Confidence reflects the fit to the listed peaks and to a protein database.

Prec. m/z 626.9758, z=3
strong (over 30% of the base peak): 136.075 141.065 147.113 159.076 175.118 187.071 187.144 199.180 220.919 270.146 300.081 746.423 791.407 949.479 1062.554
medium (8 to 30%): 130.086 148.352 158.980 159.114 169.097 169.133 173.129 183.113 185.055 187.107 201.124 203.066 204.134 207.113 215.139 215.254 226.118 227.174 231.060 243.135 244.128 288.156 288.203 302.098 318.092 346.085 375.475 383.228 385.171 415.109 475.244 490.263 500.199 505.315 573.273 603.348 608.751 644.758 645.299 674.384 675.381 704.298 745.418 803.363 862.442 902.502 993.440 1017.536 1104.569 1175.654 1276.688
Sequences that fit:
1. ADDDSVTIISAGNDKMVK, probability 99%
Mods: none | Elemental formula: C77H131N21O31S | Monoisotopic mass: 1877.9041 Da | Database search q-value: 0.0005 | Organism: Saccharomyces cerevisiae | Order taken from the database: A1-D2, D4-V6, G12-D14, K15-V17
Ion assignments: y1-NH3 = 130.086 | y1 = 147.113 | a2 = 159.076 | b2 = 187.071 | int SVT-H2O = 270.146 | int SVT = 288.156 | int DDS-H2O = 300.081 | b3 = 302.098 | int DDS = 318.092 | int DDD = 346.085 | y9^2+ = 475.244 | y4 = 505.315 | y7 = 791.407 | y8 = 862.442 | y9 = 949.479 | y10 = 1062.554 | y11 = 1175.654 | y12 = 1276.688

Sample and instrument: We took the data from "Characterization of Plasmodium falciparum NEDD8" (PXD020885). Organism: Saccharomyces cerevisiae. The digesting enzyme was trypsin. Note that the data were acquired on Q Exactive HF with HCD fragmentation.